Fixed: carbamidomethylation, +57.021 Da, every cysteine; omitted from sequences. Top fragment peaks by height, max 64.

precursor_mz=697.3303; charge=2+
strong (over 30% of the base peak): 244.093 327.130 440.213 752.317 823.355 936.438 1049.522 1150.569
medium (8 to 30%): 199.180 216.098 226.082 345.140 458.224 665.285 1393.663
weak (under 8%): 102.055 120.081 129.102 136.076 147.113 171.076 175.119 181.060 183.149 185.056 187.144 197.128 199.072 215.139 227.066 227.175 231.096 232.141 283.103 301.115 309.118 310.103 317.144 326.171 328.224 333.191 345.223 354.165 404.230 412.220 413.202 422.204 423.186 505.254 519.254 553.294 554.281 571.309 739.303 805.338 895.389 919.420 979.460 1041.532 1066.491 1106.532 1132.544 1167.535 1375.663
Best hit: NETILASCCLGR (99%)
Monoisotopic mass: 1392.6490 Da | Precursor error: -2.1 ppm | Matched intensity: 87% | Protein match: Histone-binding protein MSI1 (MSI1, O22467) | Protein's organism: Arabidopsis thaliana | Observed mass: 1392.646 Da
Assignments:
| m/z | ion |
|---|---|
| 102.055 | imm. E |
| 175.119 | y1 |
| 187.144 | int(TI-CO) |
| 197.128 | int(TI-H2O) |
| 199.180 | int(IL-CO) |
| 215.139 | int(TI) |
| 216.098 | a2 |
| 226.082 | b2-H2O |
| 227.066 | b2-NH3 |
| 227.175 | int(IL) |
| 231.096 | int(ET) |
| 232.141 | y2 |
| 244.093 | b2 |
| 317.144 | a3 |
| 327.130 | b3-H2O |
| 328.224 | int(TIL) |
| 345.140 | b3 |
| 345.223 | y3 |
| 440.213 | b4-H2O |
| 458.224 | b4 |
| 505.254 | y4 |
| 553.294 | b5-H2O |
| 554.281 | b5-NH3 |
| 571.309 | b5 |
| 665.285 | y5 |
| 752.317 | y6 |
| 805.338 | y7-H2O |
| 823.355 | y7 |
| 919.420 | y8-NH3 |
| 936.438 | y8 |
| 1049.522 | y9 |
| 1150.569 | y10 |
| 1393.663 | prec |

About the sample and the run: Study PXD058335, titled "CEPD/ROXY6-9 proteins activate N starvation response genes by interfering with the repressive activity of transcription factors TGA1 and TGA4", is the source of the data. Species: Arabidopsis thaliana. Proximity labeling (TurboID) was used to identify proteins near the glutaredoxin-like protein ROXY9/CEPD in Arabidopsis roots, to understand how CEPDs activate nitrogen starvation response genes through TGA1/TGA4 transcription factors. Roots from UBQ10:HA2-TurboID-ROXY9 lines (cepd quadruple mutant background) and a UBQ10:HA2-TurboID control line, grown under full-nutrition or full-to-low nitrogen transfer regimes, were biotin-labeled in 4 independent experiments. Sample conditions: strain: Col-0; material: root; treatment: biotin 150 µM, 1 h; extract: streptavidin pull-down of biotinylated proteins. Peptides were generated by digestion with trypsin. MS instrument: Q Exactive HF. Where isotope peaks gave a fragment's charge, it was converted to its singly charged m/z.